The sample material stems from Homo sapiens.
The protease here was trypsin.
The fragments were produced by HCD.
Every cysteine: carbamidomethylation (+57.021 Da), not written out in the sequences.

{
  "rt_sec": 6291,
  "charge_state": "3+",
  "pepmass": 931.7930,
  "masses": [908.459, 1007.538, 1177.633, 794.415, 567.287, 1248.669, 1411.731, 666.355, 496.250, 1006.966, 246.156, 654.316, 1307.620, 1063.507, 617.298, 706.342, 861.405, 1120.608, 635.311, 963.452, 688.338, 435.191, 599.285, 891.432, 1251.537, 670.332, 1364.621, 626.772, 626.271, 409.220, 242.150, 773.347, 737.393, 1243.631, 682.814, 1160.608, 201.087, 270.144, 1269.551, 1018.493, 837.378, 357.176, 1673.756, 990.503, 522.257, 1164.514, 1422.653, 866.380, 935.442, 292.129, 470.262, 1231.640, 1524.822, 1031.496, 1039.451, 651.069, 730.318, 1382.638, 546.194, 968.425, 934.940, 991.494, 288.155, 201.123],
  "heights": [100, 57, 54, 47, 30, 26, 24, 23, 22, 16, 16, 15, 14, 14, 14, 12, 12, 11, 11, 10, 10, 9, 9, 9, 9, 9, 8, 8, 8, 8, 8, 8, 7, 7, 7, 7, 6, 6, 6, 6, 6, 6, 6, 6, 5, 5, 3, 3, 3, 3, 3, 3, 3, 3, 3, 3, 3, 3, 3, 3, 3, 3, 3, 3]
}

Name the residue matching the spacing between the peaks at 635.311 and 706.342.
gap=71.031; residue=alanine (A); residue mass=71.037

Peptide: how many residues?
It has 27 residues.

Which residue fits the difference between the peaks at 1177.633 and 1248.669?
Delta = 71.036; match: alanine (A) (residue mass 71.037).

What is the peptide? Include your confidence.
STVM[+15.9949]SLACTSQSLYAGLVNGAVASYAR, almost certain, 99%

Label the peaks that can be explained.
y2 +AR (246.156), y3 +Y (409.220), y4 +S (496.250), y5 +A (567.287), y6 +V (666.355), y7 +A (737.393), y8 +G (794.415), y9 +N (908.459), y10 +V (1007.538), y11 +L (1120.608), y12 +G (1177.633), y13 +A (1248.669), y14 +Y (1411.731), y15 +L (1524.822), b3 +STV (288.155), b4 +M[+15.9949] (435.191), b6 +SL (635.311), b7 +A (706.342), b8 +C (866.380), b12 (1269.551), b13 +L (1382.638), b16 +YAG (1673.756), y9-17 (891.432), y10-17 (990.503), y12-17 (1160.608), y13-17 (1231.640), b3-18 (270.144), b6-18 (617.298), b7-18 (688.338), b11-18 (1164.514), b12-18 (1251.537), b13-18 (1364.621), TV internal (201.123), AGL internal (242.150), YAG internal (292.129)